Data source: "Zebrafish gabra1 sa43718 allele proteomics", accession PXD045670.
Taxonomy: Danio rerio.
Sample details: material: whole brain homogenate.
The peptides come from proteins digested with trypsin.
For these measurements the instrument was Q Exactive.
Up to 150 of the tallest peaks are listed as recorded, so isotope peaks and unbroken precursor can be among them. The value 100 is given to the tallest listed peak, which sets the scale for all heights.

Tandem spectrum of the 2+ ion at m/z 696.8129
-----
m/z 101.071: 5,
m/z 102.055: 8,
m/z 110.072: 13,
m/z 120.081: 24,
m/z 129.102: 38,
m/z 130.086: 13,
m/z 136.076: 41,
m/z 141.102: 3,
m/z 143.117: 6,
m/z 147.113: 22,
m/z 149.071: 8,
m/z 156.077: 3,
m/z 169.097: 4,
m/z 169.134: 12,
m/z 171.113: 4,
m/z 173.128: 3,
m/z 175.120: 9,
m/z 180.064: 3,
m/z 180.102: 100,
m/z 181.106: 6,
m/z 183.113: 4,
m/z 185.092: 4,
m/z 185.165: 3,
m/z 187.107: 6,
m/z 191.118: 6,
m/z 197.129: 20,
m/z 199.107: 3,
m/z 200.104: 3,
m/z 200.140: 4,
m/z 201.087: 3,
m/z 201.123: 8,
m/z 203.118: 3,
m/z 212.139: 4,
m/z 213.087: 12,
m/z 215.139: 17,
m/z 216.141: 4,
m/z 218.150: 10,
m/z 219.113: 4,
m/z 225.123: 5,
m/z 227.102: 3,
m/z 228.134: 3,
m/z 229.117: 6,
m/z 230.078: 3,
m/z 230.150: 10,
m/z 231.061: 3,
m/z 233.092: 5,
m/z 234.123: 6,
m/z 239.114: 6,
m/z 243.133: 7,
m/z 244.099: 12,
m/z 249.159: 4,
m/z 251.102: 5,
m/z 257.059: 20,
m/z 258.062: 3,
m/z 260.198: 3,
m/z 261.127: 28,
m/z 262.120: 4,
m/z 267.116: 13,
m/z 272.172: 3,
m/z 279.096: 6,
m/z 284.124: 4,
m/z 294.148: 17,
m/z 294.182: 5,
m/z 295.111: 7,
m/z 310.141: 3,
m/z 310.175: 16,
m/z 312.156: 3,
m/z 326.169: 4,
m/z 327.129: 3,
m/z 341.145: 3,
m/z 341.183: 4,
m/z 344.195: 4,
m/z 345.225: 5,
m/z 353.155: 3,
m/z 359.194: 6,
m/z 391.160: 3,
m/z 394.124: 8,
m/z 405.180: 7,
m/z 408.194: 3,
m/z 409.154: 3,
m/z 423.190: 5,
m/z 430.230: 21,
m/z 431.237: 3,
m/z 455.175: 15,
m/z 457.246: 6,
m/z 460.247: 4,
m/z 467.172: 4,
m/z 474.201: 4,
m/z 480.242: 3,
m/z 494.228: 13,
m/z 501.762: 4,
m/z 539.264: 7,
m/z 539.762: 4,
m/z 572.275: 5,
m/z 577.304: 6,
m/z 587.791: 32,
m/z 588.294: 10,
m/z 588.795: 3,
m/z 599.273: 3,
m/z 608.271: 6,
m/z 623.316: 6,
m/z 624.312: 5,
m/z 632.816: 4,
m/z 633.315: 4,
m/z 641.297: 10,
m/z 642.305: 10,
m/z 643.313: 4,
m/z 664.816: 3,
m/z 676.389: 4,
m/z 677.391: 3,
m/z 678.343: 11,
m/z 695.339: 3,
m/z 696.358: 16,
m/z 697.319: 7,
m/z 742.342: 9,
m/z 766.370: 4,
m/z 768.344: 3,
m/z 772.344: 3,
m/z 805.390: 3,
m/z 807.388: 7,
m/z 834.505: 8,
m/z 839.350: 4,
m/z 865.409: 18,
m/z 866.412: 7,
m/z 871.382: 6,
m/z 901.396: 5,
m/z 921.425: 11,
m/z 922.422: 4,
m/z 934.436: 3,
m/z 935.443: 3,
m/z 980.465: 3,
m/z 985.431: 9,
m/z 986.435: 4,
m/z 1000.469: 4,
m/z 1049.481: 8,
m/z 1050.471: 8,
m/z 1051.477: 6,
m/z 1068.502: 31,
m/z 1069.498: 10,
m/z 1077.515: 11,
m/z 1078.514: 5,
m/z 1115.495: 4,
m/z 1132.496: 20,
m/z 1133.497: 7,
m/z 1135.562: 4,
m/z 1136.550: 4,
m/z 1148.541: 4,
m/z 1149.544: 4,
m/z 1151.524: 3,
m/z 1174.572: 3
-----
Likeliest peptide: IM(ox)FNETFAEM(ox)K, 99%
Modified residues: oxidation on M2 and oxidation on M10
Bonds covered: 9 of 10
Taxon: Danio rerio
Measured neutral mass: 1391.611 Da
Residues the ladder does not order: I1-M2
Peak annotations: 102.055 (imm(E)); 120.081 (imm(F)); 129.102 (y1-H2O); 130.086 (y1-NH3); 147.113 (y1); 197.129 (b2-CH4SO); 230.150 (y2-CH4SO); 261.127 (b2); 294.148 (y2); 344.195 (b3-CH4SO); 359.194 (y3-CH4SO); 405.180 (y3-H2O); 408.194 (b3); 423.190 (y3); 430.230 (y4-CH4SO); 431.237 (y4-CH4SO 13C); 494.228 (y4); 641.297 (y5); 664.816 (precursor-CH4SO^2); 678.343 (y6-CH4SO); 742.342 (y6); 807.388 (y7-CH4SO); 871.382 (y7); 921.425 (y8-CH4SO); 922.422 (y8-CH4SO 13C); 985.431 (y8); 986.435 (y8 13C); 1068.502 (y9-CH4SO); 1069.498 (y9-CH4SO 13C); 1132.496 (y9); 1133.497 (y9 13C)